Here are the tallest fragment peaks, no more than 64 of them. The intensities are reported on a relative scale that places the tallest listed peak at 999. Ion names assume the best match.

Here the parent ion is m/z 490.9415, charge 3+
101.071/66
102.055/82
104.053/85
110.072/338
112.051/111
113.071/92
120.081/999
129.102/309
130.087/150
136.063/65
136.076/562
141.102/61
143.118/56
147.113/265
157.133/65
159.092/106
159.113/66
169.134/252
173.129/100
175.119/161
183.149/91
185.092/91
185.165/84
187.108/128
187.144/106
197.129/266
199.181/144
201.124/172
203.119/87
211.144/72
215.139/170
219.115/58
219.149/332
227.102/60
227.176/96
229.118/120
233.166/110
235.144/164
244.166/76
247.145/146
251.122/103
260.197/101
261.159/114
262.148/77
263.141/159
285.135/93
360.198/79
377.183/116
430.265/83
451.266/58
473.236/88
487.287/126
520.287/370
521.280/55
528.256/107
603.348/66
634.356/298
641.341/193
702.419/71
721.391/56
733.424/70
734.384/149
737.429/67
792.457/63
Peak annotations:
mz,ion
147.113,y1 +K
430.265,y4 +PSV
487.287,y5 +G
634.356,y6 +F
733.424,y7 +V
285.135,b2 +FH
528.256,b5 +SVG
641.341,b6 +I
521.280,b10²⁺
129.102,y1-H2O
130.087,y1-NH3
235.144,y5-H2O²⁺
110.072,H immonium
120.081,F immonium
Rank 1: FHSVGIPVFGPSVK (99%)
Mods: none; Theoretical neutral mass: 1469.8031 Da; Cleavages seen: 8 of 13; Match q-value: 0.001; From protein: Bifunctional purine biosynthetic protein ADE5,7 (ADE57, P07244); Position in protein: 89-102; Protein's organism: Saccharomyces cerevisiae; Neutral mass: 1469.803 Da; Residues whose order the peaks leave open: F1-H2, S3-G5, P11-V13

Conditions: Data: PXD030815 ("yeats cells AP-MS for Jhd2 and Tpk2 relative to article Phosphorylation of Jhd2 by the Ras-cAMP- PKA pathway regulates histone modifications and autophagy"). The sample material stems from Saccharomyces cerevisiae. Experimental condition: material: affinity-purified protein complexes from cell lysate; medium: YPD rich medium; time: grown to OD600 1.0; extract: anti-FLAG or IgG bead affinity purification, on-bead trypsin digest. Proteolytic enzyme: trypsin. Mass spectrometer: Q Exactive HF. Fragmentation method: HCD.